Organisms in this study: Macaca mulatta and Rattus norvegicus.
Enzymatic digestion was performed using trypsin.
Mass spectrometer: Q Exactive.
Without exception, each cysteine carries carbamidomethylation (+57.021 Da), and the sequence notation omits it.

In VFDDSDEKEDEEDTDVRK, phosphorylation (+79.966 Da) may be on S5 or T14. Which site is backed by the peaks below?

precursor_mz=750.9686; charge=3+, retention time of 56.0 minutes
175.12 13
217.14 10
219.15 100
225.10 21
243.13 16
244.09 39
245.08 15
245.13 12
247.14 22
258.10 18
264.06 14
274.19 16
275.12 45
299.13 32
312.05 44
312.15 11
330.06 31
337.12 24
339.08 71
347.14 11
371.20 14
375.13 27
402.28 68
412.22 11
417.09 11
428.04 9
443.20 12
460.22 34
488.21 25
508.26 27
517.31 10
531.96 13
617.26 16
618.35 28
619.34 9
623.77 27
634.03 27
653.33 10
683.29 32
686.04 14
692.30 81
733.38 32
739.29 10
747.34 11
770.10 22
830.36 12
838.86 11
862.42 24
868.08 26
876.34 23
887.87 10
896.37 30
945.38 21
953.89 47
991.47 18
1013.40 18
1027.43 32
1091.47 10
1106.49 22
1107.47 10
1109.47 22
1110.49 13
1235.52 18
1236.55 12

With the modification on S5 there is a fit to y5 at 618.35, y6 at 733.38 and y7 at 862.42; with it on T14 there is not. The residue carrying it is S5: VFDDS[Phospho]DEKEDEEDTDVRK.

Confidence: very high
Interpreted peaks: a2 219.15, y3 402.28, y16-H3PO4(2+) 953.89, y17-H3PO4(2+) 1027.43, y6 733.38, y15-H3PO4(2+) 896.37, y5 618.35, y7 862.42, y9 1106.49, b2 247.14, y8 991.47, y10 1235.52, internal-DVR 371.20, y14-H3PO4(2+) 838.86, y4 517.31